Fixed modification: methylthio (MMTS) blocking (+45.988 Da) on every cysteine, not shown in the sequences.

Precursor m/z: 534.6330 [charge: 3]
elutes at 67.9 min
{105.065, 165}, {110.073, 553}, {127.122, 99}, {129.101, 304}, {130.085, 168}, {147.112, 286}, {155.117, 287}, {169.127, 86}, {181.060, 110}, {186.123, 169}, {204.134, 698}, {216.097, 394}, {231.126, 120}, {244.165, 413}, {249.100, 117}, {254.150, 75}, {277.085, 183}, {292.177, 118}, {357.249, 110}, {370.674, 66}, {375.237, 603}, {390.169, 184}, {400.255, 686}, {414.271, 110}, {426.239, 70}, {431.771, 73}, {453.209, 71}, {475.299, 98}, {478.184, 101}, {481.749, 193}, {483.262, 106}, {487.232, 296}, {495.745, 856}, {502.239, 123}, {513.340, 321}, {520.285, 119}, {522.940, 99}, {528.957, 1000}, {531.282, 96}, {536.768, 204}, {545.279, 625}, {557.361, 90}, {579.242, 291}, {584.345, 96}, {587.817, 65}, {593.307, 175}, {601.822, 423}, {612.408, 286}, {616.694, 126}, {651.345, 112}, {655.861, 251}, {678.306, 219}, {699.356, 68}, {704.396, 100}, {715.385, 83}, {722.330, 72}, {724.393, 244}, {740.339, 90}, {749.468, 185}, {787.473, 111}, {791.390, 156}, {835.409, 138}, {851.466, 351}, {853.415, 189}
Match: (+26.02)-KHTMESLHVIPVGK (prob. 85%)
Calculated mass: 1600.8759 Da
Error: +0.8 ppm
Matched intensity: 66%
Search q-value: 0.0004
Neutral mass: 1600.877 Da
Stretches of unproven order: T3-E5, P11-V12
Interpreted peaks: 110.073 H immonium, 127.122 a1, 129.101 y1-H2O, 130.085 y1-NH3, 147.112 y1, 155.117 b1, 186.123 y2-H2O, 204.134 y2, 254.150 internal-PVG, 292.177 b2, 370.674 b6(2+), 375.237 y7(2+), 400.255 y4, 475.299 y9(2+), 483.262 y13(3+), 487.232 b8-NH3(2+), 495.745 b8(2+), 513.340 y5, 528.957 prec-NH3(3+), 536.768 b9-NH3(2+), 545.279 b9(2+), 593.307 b10-NH3(2+), 601.822 b10(2+), 612.408 y6, 655.861 y12(2+), 715.385 y13-H2O(2+), 722.330 b6-H2O, 724.393 y13(2+), 740.339 b6, 749.468 y7, 835.409 b7-H2O

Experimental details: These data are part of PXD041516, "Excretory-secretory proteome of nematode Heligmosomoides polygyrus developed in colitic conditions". Organism of origin: Heligmosomoides polygyrus bakeri. Protease: trypsin. Measurements were performed with LTQ Orbitrap Elite as the instrument.